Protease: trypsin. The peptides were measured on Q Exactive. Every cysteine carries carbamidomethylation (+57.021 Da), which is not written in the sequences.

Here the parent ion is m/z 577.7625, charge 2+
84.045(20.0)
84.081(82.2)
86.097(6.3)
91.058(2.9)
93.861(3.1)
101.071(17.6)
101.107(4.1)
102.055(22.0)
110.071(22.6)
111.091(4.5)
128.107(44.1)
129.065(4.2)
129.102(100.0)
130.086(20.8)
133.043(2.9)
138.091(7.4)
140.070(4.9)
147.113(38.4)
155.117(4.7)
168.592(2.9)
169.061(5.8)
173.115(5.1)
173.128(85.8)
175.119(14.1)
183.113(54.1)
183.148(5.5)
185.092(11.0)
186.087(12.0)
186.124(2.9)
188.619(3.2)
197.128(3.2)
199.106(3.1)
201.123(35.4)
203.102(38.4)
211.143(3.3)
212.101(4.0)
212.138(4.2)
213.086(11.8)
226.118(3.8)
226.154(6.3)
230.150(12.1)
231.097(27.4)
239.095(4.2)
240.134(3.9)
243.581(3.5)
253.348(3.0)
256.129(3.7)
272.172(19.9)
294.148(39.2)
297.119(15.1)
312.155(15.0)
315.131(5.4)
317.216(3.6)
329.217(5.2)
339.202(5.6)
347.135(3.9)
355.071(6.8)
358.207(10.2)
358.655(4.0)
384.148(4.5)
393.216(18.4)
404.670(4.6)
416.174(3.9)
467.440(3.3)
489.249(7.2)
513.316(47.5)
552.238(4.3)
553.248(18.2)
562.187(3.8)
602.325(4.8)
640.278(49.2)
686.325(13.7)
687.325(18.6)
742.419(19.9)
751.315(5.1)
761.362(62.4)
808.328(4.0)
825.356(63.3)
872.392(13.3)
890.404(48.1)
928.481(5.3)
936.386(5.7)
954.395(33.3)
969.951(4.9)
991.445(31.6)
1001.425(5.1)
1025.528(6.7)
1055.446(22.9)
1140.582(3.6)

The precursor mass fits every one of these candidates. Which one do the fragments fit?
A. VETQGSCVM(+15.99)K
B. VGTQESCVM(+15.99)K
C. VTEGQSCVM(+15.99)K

C, VTEGQSCVM(+15.99)K. Count the b and y ions that match: 7 for A, 6 for B and 9 for C.

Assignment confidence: firm, 99%
Fragment matches: imm. E-H2O = 84.045, imm. K-NH3 = 84.081, imm. Q = 101.071, imm. K = 101.107, imm. E = 102.055, y1-H2O = 129.102, y1-NH3 = 130.086, imm. C(cam) = 133.043, y1 = 147.113, a2 = 173.128, b2-H2O = 183.113, b2 = 201.123, y2-CH4SO = 230.150, y2 = 294.148, int. EGQ-H2O = 297.119, b3-H2O = 312.155, int. EGQ = 315.131, y3-CH4SO = 329.217, int. SCV = 347.135, y3 = 393.216, y7-NH3^2 = 404.670, int. TEGQ = 416.174, y4-CH4SO = 489.249, y4 = 553.248, y5 = 640.278, y6-NH3 = 751.315, y7-CH4SO = 761.362, y7-NH3 = 808.328, y7 = 825.356, y8-CH4SO = 890.404, y8-H2O = 936.386, y8 = 954.395, y9-CH4SO = 991.445, y9 = 1055.446